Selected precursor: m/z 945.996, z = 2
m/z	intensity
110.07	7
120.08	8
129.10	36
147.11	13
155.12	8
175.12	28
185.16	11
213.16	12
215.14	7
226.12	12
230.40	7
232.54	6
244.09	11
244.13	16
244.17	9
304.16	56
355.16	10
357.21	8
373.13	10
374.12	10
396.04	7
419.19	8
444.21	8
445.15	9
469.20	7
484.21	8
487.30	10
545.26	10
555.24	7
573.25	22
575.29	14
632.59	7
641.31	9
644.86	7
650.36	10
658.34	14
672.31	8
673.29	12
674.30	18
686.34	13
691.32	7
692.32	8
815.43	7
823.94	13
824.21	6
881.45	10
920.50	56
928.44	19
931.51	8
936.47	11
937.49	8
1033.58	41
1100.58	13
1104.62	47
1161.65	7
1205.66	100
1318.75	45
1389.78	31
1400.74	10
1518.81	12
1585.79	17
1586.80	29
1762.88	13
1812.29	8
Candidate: KDEEAITALGNVYLAQR (prob. 99%)
Modified residues: none; Explained intensity: 54%; Backbone bonds with an ion: 12 of 16; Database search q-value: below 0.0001; Precursor neutral mass: 1889.977 Da
Marked peaks: y11 (1205.66) | y8 (920.50) | y10 (1104.62) | y12 (1318.75) | y9 (1033.58) | y13 (1389.78) | y1 (175.12) | b5 (573.25) | b2 (244.13) | a6 (658.34) | b6 (686.34) | y16 (1762.88) | b2-H2O (226.12) | y14 (1518.81) | int. DEE (374.12) | y5 (650.36) | b3-H2O (355.16) | a5 (545.26) | y4 (487.30) | int. DEEA (445.15) | int. AITA (357.21) | precursor-NH3++ (937.49) | b4-H2O (484.21) | b5-H2O (555.24) | int. IT (215.14) | y15-H2O++ (815.43)

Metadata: Sample source (organism): Prevotella intermedia ATCC 25611 = DSM 20706. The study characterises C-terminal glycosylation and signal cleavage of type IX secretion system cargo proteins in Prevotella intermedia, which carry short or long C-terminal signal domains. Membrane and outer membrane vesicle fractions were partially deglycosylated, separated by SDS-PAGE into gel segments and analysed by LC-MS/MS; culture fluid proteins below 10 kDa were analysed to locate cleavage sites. The sample: strain: ATCC 25611; medium: brain-heart infusion and tryptic soy broth with hemin, vitamin K and cysteine; time: 24 h growth. Digestion: trypsin. MS/MS acquired on Orbitrap Fusion Lumos.